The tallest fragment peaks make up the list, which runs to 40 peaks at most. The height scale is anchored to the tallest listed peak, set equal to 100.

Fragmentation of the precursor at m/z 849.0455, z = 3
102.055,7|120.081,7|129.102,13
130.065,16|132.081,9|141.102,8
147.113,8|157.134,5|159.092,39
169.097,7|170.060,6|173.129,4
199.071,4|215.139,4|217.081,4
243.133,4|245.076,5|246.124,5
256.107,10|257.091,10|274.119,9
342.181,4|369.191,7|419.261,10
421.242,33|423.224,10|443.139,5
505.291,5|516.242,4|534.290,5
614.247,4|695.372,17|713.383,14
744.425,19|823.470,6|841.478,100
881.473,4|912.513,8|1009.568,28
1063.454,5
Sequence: WSLEDESEEDDSNPAPPLDSGKK
Certainty: 0.90
Other contenders: -
Elemental formula: C107H161N27O45; Calculated mass: 2544.1140 Da; Precursor mass error: +0.3 ppm; Matched intensity: 77%; Bonds covered: 9 of 22; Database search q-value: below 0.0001; Precursor neutral mass: 2544.115 Da
Peak assignments: 102.055 E immonium; 129.102 y1-H2O+; 141.102 PA-CO internal; 147.113 y1+; 159.092 W immonium; 169.097 PA internal; 199.071 ES-H2O internal; 215.139 LE-CO internal; 217.081 ES internal; 243.133 LE internal; 245.076 ED internal; 246.124 a2+; 256.107 b2-H2O+; 274.119 b2+; 369.191 b3-H2O+; 419.261 y4+; 421.242 y8++; 423.224 PPLD internal; 505.291 y10++; 516.242 b4+; 534.290 y5+; 744.425 y7+; 823.470 y8-H2O+; 841.478 y8+; 912.513 y9+; 1009.568 y10+

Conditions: The origin of the sample is Drosophila melanogaster. Digestion enzyme: trypsin. Fragmentation: HCD; instrument: Q Exactive.